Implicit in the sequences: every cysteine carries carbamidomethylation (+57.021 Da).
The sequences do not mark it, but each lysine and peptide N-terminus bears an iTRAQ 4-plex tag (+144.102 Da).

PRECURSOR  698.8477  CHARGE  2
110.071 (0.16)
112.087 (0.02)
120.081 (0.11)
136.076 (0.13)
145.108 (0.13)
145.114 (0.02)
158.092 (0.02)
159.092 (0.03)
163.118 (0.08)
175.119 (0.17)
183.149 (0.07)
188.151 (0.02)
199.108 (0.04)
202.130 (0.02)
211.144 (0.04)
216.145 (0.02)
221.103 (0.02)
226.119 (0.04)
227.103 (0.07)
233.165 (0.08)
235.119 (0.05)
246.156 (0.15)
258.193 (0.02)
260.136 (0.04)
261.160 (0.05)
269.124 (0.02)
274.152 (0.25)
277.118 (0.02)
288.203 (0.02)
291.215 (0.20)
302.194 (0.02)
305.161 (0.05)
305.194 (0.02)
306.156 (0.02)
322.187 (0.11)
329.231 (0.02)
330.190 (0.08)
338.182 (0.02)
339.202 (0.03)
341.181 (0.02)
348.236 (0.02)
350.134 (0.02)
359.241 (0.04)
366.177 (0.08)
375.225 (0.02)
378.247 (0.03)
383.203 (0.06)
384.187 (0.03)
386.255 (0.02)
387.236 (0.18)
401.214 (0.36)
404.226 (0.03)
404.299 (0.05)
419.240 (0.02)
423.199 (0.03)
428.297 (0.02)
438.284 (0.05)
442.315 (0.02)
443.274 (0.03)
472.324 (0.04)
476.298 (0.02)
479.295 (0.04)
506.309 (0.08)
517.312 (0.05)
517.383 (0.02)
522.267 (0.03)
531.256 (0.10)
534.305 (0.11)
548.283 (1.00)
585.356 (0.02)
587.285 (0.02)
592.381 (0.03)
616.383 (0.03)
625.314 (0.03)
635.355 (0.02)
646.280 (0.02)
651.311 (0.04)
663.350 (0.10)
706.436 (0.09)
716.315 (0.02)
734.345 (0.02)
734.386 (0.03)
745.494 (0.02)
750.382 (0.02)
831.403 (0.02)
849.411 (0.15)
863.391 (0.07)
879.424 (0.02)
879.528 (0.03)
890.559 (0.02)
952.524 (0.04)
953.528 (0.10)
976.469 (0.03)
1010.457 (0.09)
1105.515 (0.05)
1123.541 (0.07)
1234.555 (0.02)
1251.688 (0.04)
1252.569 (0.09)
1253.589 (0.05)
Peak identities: 112.087 -> Imm-R-NH3 | 120.081 -> Imm-F | 145.108 -> cleaved tag | 199.108 -> int PE-CO | 227.103 -> int PE | 233.165 -> int LF-CO | 246.156 -> a1 | 261.160 -> int LF | 274.152 -> b1 | 277.118 -> int FE | 305.161 -> y2-NH3 | 322.187 -> y2 | 359.241 -> a2 | 383.203 -> int PER | 387.236 -> b2 | 506.309 -> a3 | 531.256 -> y4-NH3 | 534.305 -> b3 | 548.283 -> y4 | 635.355 -> a4 | 646.280 -> y5-NH3 | 663.350 -> b4 | 734.345 -> y6 | 734.386 -> b5 | 831.403 -> b6-H2O | 849.411 -> b6 | 863.391 -> y7 | 1010.457 -> y8 | 1123.541 -> y9
Proposed peptides:
#1 ELFEADPERF, 99%
Mods: only the fixed ones | Theoretical neutral mass: 1395.6792 Da | Precursor error: +1.2 ppm | Precursor neutral mass: 1395.681 Da | Peptide ends: one end was not made by the enzyme | Stretches of unproven order: P7-E8, R9-F10

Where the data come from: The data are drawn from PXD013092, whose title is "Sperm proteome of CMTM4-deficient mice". Organism(s): Mus musculus. Experimental condition: material: sperm; itraq mix: Cmtm4 knockout and wild type. Enzyme: trypsin. Spectrometer: Q Exactive.